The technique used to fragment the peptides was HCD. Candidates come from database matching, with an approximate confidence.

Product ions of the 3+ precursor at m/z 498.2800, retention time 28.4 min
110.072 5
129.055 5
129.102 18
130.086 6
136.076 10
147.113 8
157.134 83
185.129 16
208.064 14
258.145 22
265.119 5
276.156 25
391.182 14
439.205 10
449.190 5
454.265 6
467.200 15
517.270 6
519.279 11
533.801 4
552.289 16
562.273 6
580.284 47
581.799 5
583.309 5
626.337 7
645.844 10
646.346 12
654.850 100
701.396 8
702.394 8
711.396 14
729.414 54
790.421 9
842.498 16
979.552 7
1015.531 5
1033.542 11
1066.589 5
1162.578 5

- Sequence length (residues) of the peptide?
  14 amino acid residues.

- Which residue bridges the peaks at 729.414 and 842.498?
  The difference is 113.084, which corresponds to leucine or isoleucine (L/I), residue mass 113.084.

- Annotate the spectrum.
  147.113 is y1 +K | 276.156 is y2 +E | 391.182 is y3 +D | 519.279 is y4 +K | 729.414 is y6 +PI | 842.498 is y7 +L | 979.552 is y8 +H | 1066.589 is y9 +S | 533.801 is y9++ | 626.337 is y11++ +GQ | 654.850 is y12++ +G | 711.396 is y13++ +L | 185.129 is b2 +AL | 129.102 is y1-H2O | 130.086 is y1-NH3 | 258.145 is y2-H2O | 645.844 is y12-H2O++ | 157.134 is a2 | 454.265 is int(PIKD) | 583.309 is int(PIKDE) | 110.072 is imm H | 646.346 is y12-H2O++ isotope

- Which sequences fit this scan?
  1. ALGGQSHLPIKDEK | 0.90

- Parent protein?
  Transducin-like enhancer protein 4 (TLE4, Q04727), residues 175 to 188.

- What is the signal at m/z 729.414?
  m/z 729.414 is y6: the last 6 residues (PIKDEK), charge 1+.

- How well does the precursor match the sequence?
  The m/z calculates to 498.2755, so the error is +9.1 ppm.

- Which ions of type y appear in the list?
  y1, y2, y3, y4, y6, y7, y8, y9, y11, y12 and y13.